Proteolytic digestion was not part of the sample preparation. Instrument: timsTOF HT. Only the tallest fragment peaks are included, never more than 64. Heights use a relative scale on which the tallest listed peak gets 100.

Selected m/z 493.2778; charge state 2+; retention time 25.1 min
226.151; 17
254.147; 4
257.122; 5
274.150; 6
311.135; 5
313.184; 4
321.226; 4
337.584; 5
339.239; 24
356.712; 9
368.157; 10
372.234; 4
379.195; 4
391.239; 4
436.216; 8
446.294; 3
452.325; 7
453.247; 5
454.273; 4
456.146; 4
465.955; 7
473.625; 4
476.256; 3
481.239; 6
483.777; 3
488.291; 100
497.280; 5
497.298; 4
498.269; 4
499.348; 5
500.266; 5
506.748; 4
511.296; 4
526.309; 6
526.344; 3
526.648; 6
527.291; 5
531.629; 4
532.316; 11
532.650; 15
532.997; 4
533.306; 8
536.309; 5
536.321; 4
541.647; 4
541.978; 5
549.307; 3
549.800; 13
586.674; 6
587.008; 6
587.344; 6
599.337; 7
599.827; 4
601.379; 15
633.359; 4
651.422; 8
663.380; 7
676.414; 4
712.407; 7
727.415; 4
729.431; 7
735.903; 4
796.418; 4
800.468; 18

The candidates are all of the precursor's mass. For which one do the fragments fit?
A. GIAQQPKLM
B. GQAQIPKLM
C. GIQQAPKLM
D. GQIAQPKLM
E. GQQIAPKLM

Pick B, GQAQIPKLM. Totals of matched b and y ions: 3 for A, 7 for B, 3 for C, 4 for D and 4 for E.

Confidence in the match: almost certain
Peak labels: {"488.291": "y4", "339.239": "internal-IPK", "800.468": "y7", "601.379": "y5", "368.157": "b4-NH3", "356.712": "y6-NH3^2", "729.431": "y6", "712.407": "y6-NH3", "452.325": "internal-IPKL", "481.239": "b5-NH3", "257.122": "b3", "498.269": "b5", "391.239": "y3"}